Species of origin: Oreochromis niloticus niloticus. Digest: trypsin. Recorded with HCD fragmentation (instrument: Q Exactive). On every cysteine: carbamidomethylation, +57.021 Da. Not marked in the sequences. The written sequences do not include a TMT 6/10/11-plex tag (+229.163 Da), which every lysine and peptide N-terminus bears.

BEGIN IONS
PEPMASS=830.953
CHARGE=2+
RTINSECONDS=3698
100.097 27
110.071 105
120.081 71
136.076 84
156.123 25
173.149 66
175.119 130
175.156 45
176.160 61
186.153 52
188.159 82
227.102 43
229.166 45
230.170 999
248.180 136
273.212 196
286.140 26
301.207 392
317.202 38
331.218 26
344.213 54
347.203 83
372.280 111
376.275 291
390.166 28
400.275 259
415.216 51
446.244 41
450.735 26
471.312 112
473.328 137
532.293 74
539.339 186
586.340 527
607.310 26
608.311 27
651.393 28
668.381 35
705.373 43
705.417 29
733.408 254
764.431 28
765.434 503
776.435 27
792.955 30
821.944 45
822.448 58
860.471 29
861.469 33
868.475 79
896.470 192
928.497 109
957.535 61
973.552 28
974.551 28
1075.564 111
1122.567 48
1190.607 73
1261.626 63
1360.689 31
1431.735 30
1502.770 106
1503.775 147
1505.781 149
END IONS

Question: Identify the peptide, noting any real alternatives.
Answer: AVADFYPEYK, 0.99

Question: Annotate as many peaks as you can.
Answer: 120.081 is F immonium, 136.076 is Y immonium, 227.102 is internal PE, 230.170 is tag ion, 273.212 is a1+, 286.140 is internal VAD, 301.207 is b1+, 372.280 is a2+, 376.275 is y1+, 390.166 is internal YPE, 400.275 is b2+, 471.312 is b3+, 539.339 is y2+, 586.340 is b4+, 668.381 is y3+, 705.417 is a5+, 733.408 is b5+, 765.434 is y4+, 821.944 is precursor-H2O++, 822.448 is precursor-H2O++ 13C, 868.475 is a6+, 896.470 is b6+, 928.497 is y5+, 1075.564 is y6+, 1122.567 is b8+, 1261.626 is y8+, 1360.689 is y9+

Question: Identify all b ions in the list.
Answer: b1, b2, b3, b4, b5, b6 and b8.

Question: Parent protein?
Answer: V-type proton ATPase subunit (ATP6V0D1, A0A669BAP2), residues 291 to 300.